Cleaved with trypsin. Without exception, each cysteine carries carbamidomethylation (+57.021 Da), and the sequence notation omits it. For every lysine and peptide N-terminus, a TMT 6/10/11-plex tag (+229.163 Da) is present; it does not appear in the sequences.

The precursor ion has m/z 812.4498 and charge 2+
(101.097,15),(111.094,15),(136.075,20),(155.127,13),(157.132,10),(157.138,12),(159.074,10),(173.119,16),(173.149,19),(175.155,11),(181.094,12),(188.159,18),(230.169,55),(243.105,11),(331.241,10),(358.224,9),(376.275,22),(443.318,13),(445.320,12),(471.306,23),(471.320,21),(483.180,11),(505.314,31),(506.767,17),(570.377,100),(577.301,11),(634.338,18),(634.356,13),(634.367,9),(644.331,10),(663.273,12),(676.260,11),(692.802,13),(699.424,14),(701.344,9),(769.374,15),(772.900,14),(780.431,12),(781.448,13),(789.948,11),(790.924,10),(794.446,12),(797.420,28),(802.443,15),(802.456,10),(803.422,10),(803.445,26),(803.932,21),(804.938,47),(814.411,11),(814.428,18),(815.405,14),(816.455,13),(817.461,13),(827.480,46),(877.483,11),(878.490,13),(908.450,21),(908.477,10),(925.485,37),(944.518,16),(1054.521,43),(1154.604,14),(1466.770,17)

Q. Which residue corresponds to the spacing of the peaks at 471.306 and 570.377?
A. The residue matching the gap of 99.071 is valine (V), residue mass 99.068.

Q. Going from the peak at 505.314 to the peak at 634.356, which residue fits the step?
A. Here the gap is 129.042, a match for glutamate (E) with its residue mass of 129.043.

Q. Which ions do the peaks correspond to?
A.
y1 376.275
y2 505.314
y3 634.356
y4 797.420
y5 925.485
y6 1054.521
y7^2 577.301
b1 358.224
b2 471.306
b3 570.377
b4 699.424
b5 827.480
y5-17 908.450
a2 443.318
prec-18^2 803.445
prec-17^2 803.932
imm(Y) 136.075
whole tag 230.169

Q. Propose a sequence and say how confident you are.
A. QLVEQYEEK
Match probability: 99%
Could also be: n/a

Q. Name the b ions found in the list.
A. b1, b2, b3, b4 and b5.

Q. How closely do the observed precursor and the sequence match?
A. The calculated m/z comes out at 812.4533, for an error of -4.4 ppm.

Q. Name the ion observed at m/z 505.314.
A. What appears at m/z 505.314 is y2, namely the last 2 residues (EK), charge 1+.

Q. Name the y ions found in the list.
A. y1, y2, y3, y4, y5, y6 and y7.